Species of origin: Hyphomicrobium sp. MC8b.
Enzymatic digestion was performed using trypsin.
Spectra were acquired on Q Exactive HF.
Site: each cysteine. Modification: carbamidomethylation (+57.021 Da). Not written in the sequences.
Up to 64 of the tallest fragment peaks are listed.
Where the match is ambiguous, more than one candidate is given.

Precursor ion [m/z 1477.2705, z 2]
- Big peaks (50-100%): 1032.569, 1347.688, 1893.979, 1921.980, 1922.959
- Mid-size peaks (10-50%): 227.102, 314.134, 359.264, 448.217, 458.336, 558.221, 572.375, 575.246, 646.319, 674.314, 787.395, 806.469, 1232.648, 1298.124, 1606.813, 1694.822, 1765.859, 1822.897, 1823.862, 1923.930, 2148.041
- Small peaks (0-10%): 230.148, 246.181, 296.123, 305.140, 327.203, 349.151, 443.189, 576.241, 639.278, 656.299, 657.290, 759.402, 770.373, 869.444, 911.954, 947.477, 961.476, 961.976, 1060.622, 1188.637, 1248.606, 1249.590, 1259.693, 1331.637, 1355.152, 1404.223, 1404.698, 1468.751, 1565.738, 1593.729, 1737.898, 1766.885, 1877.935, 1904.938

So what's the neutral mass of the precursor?
Take the m/z, subtract 1.00728, multiply what remains by 2, and you get 2952.526 Da.

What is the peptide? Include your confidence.
* TKVYEAIVRGDDAFEAGVPESFNVLVK	98%

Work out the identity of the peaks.
227.102  int(PE)
230.148  b2
246.181  y2
296.123  int(PES-H2O)
314.134  int(PES)
327.203  int(NVL)
349.151  int(SFN)
359.264  y3
448.217  int(SFNV)
458.336  y4
572.375  y5
575.246  int(PESFN)
674.314  int(PESFNV)
759.402  y14-H2O²⁺
806.469  y7
911.954  b17²⁺
947.477  y18²⁺
961.476  b18²⁺
961.976  b18²⁺ iso1
1032.569  y9
1060.622  b9
1232.648  b11
1248.606  b23²⁺
1259.693  y12
1298.124  b24²⁺
1347.688  b12
1404.223  b26²⁺
1468.751  precursor-NH3²⁺
1694.822  b15
1765.859  b16
1822.897  b17
1904.938  b18-NH3
1921.980  b18
2148.041  b20

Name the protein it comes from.
DNA-directed RNA polymerase subunit beta (rpoB, A0A1I7NCW8, Hyphomicrobium facile), residues 1320 to 1346; number of other genes with the same peptide: 1.

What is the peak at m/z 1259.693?
mz=1259.693; ion=y12; description=the last 12 residues (AGVPESFNVLVK), charge 1+

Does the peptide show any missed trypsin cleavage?
n = 2; after K2 and R9.

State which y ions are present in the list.
y2, y3, y4, y5, y7, y9, y12 and y18.